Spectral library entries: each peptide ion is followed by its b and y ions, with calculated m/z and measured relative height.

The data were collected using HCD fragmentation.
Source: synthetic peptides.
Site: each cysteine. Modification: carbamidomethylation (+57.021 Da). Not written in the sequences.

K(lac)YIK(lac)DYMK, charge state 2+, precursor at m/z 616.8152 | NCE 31
147.113	31	y1
278.153	19	y2
339.197	1	b4++
364.187	47	b2
396.711	1	b5++
435.225	4	y6++
441.217	30	y3
477.271	27	b3
516.757	1	y7++
556.244	31	y4
677.387	3	b4
756.360	62	y5
792.414	8	b5
869.444	100	y6
955.477	1	b6
1032.507	49	y7
1086.518	1	b7

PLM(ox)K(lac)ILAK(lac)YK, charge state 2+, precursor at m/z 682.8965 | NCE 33
147.113	40	y1
211.144	60	b2
310.176	64	y2
336.193	9	b5++
358.180	53	b3
428.254	4	b7++
510.292	57	y3
558.296	54	b4
577.828	16	y8++
581.329	61	y4
634.370	7	y9++
671.380	36	b5
694.413	100	y5
784.464	23	b6
807.497	80	y6
855.501	23	b7
1007.614	80	y7
1055.617	8	b8
1154.649	50	y8
1267.733	15	y9

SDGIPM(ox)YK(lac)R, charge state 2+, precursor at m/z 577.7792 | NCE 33
175.119	11	y1
203.066	19	b2
260.088	66	b3
373.172	3	b4
375.235	1	y2
391.697	52	y5++
538.298	9	y3
685.334	6	y4
782.387	100	y5
952.492	4	y7

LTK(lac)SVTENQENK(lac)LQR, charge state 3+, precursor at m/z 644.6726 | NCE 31
175.119	100	y1
215.139	18	b2
303.178	67	y2
308.692	3	y4++
351.705	2	b6++
415.255	13	b3
416.262	69	y3
473.248	6	b8++
494.265	6	y7++
502.287	10	b4
551.286	13	y8++
601.356	12	b5
616.378	38	y4
658.820	3	b11++
702.403	4	b6
730.421	81	y5
859.463	70	y6
945.489	2	b8
987.522	14	y7
1073.547	4	b9
1101.565	7	y8
1316.633	2	b11
1331.655	2	y10
1430.723	5	y11

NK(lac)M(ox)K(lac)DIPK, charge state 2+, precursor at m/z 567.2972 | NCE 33
147.113	34	y1
244.166	100	y2
315.166	30	b2
357.250	12	y3
389.176	2	b5++
462.202	10	b3
472.277	5	y4
510.276	7	y7++
662.318	4	b4
672.393	15	y5
777.345	17	b5
819.428	24	y6
890.429	4	b6
1019.544	3	y7